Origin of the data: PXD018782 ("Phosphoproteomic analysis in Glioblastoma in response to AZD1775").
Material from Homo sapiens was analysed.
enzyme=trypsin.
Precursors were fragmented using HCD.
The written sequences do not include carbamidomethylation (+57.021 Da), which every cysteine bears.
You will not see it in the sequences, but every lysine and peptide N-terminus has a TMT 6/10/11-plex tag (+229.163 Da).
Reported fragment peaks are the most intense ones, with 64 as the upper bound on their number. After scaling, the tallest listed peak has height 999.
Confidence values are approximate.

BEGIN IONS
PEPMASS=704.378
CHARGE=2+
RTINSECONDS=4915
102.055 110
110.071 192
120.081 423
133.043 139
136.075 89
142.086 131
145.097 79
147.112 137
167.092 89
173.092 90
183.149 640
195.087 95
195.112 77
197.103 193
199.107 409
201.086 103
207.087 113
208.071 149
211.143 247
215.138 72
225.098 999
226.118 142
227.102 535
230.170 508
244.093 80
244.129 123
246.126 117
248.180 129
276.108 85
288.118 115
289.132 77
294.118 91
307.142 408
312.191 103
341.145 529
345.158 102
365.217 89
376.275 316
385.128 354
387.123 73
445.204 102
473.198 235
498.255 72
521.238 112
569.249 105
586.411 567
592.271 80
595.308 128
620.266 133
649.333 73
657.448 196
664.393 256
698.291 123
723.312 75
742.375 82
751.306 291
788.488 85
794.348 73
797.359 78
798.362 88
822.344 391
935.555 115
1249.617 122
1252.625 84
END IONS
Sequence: Y(+79.97)FMAPLK (prob. 0.99)
Formula: C59[13C]8H105N10[15N]2O16PS; Intensity explained: 30%; Bond coverage: 5 of 6; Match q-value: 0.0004; Protein match: Guanine nucleotide exchange factor VAV3 (VAV3, Q9UKW4); Protein's organism: Homo sapiens; Order taken from the database: P5-L6
Annotation: y1+ +K 376.28; y3+ +PL 586.41; y4+ +A 657.45; y5+ +M 788.49; y6+ +F 935.56; b1+ +Y(+79.97) 473.20; b2+ +F 620.27; b3+ +M 751.31; b4+ +A 822.34; a1+ 445.20; a2+ 592.27; a3+ 723.31; a4+ 794.35; imm(F) 120.08; imm(Y) 136.08; cleaved tag 230.17